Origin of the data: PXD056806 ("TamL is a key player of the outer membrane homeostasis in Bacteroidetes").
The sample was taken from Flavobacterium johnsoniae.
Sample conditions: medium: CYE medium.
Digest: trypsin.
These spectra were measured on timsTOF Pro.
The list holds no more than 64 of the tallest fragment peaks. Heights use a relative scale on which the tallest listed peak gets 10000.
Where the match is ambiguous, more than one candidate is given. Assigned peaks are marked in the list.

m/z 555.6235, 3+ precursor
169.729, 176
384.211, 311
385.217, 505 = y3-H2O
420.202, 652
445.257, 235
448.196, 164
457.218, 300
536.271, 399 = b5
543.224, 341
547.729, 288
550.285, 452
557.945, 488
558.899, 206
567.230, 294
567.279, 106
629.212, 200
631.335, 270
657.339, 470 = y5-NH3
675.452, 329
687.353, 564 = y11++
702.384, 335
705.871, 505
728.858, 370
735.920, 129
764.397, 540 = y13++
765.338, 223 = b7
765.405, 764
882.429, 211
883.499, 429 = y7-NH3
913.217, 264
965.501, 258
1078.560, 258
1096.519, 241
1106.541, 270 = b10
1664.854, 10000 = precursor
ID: HGPIMNDLLDRLDR
Probability correct: 90%
Close rivals: n/a
Modified residues: none; Calculated monoisotopic mass: 1663.8464 Da; Mass error: +1.3 ppm; Share of listed intensity explained: 62%; Bond coverage: 5 of 13; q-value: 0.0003; Protein: Penicillin amidase (SAMN05444388_11122, A0A1M5T7V5); Protein positions: 370-383; Observed mass: 1663.849 Da